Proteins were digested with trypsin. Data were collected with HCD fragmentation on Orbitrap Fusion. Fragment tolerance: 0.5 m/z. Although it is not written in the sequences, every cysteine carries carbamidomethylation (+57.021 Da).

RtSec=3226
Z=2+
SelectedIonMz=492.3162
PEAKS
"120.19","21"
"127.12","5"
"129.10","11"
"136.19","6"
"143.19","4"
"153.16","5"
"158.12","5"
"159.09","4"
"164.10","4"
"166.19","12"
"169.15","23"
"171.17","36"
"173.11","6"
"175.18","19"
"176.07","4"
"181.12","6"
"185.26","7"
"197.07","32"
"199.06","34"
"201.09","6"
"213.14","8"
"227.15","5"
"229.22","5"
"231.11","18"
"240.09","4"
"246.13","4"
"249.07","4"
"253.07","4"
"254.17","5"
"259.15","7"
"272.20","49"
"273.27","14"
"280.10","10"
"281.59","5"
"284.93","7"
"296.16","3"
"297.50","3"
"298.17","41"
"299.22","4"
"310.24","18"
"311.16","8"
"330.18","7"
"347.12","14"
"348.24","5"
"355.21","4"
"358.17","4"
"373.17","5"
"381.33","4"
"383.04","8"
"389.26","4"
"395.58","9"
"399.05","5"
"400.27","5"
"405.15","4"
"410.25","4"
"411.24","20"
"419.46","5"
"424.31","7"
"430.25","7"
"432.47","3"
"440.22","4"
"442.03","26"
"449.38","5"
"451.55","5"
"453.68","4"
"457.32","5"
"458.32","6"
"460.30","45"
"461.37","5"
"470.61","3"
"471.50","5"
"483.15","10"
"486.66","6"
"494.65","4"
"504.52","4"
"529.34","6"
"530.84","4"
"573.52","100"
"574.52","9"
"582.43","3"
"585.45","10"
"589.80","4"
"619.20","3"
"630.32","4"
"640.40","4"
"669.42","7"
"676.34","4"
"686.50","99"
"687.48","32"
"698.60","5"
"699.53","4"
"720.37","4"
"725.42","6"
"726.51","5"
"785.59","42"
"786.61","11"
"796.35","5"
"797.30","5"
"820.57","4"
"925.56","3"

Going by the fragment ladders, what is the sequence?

The precursor's neutral mass is 982.618 Da, given m/z 492.3162 and charge 2+.

Start at 19.018 (water plus a proton) and follow the y series from the C-terminus:
y1 175.18: +156.16 = R
y2 246.13: +70.95 = A
y3 347.12: +100.99 = T
y4 460.30: +113.18 = L/I
y5 573.52: +113.22 = L/I
y6 686.50: +112.98 = L/I
y7 785.59: +99.09 = V
Going from the last y ion to the whole peptide (MH+): 198.04 = a mass that would fit P + T, or V + V

b ladder as read from the N-terminus, with a proton (1.007) as the base:
b2 199.06: +198.05 = a mass that would fit P + T, or V + V
b3 298.17: +99.11 = V
b4 411.24: +113.07 = L/I

What the steps support is {198.05}VLLLTAR; they leave the rest open. Read L as L or I.

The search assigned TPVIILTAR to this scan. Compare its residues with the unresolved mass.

198.05 Da is TP, whose residues add up to 198.100.
Peptide mass: 982.618 Da (calculated).

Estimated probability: 99%
Fragment ions:
| m/z | ion |
|---|---|
| 175.18 | y1 |
| 246.13 | y2 |
| 347.12 | y3 |
| 460.30 | y4 |
| 231.11 | y4^2 |
| 573.52 | y5 |
| 686.50 | y6 |
| 785.59 | y7 |
| 442.03 | y8^2 |
| 199.06 | b2 |
| 298.17 | b3 |
| 411.24 | b4 |
| 158.12 | y1-NH3 |
| 330.18 | y3-NH3 |
| 669.42 | y6-NH3 |
| 181.12 | b2-H2O |
| 280.10 | b3-H2O |
| 171.17 | a2 |
| 483.15 | p-H2O^2 |
| 461.37 | y4 13C |
| 574.52 | y5 13C |
| 687.48 | y6 13C |
| 786.61 | y7 13C |